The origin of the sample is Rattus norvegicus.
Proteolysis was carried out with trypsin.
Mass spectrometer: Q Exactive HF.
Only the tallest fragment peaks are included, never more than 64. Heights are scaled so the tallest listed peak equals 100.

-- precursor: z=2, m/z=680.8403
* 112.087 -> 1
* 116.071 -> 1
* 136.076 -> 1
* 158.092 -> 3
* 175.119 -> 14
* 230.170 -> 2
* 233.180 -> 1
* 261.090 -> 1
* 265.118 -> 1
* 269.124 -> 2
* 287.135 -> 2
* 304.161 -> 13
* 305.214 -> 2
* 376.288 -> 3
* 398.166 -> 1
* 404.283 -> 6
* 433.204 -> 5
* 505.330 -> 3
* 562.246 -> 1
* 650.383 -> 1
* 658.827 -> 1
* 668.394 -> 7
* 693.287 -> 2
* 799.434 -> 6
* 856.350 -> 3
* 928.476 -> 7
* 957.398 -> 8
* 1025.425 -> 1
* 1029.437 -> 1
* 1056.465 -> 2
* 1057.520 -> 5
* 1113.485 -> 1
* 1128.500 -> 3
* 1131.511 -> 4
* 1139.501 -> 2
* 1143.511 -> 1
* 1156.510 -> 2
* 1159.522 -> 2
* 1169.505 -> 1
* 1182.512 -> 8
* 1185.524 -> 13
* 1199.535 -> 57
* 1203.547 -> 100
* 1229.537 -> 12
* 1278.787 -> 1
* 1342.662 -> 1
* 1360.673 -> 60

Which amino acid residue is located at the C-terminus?
Residue: arginine (R).

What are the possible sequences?
(tmtpro)-VTYMEEER (high, 99%)

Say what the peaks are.
y1 = 175.119; y2 = 304.161; y3 = 433.204; y4 = 562.246; y5 = 693.287; y6 = 856.350; y7 = 957.398; b1 = 404.283; b2 = 505.330; b3 = 668.394; b4 = 799.434; b5 = 928.476; b6 = 1057.520; y1-NH3 = 158.092; y2-NH3 = 287.135; b3-H2O = 650.383; a1 = 376.288; p = 1360.673; immonium R-NH3 = 112.087; immonium Y = 136.076; intact tag = 305.214

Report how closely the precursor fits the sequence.
The expected m/z is 680.8405, making the error -0.3 ppm.

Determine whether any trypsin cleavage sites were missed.
Count: 0.

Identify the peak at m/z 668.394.
It is b3 at m/z 668.394: the first 3 residues (VTY), charge 1+.